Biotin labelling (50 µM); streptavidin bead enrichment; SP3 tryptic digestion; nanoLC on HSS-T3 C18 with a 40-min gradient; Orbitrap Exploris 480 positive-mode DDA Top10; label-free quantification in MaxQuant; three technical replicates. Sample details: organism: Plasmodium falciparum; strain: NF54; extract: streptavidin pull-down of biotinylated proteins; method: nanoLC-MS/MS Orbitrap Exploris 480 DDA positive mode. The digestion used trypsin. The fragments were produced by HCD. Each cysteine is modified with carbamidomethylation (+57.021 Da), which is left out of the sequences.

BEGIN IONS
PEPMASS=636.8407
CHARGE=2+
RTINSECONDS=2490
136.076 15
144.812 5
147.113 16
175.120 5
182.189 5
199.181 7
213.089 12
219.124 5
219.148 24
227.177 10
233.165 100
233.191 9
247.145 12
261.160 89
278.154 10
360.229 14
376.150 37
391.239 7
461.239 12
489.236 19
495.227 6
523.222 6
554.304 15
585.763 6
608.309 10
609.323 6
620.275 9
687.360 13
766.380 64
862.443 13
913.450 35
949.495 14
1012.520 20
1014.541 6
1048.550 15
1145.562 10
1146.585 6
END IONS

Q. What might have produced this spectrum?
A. LFVFPDYIMK
Estimated probability: 99%

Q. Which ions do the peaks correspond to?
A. 136.076: immonium Y, 147.113: y1, 213.089: int. PD, 219.148: int. FV-CO, 233.165: a2, 247.145: int. FV, 261.160: b2, 278.154: y2, 360.229: b3, 376.150: int. PDY, 391.239: y3, 489.236: int. PDYI, 523.222: int. FPDY, 554.304: y4, 620.275: int. PDYIM, 766.380: y6, 913.450: y7, 1012.520: y8

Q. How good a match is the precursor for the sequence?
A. Referenced to the computed m/z of 636.8385, the error is +3.5 ppm.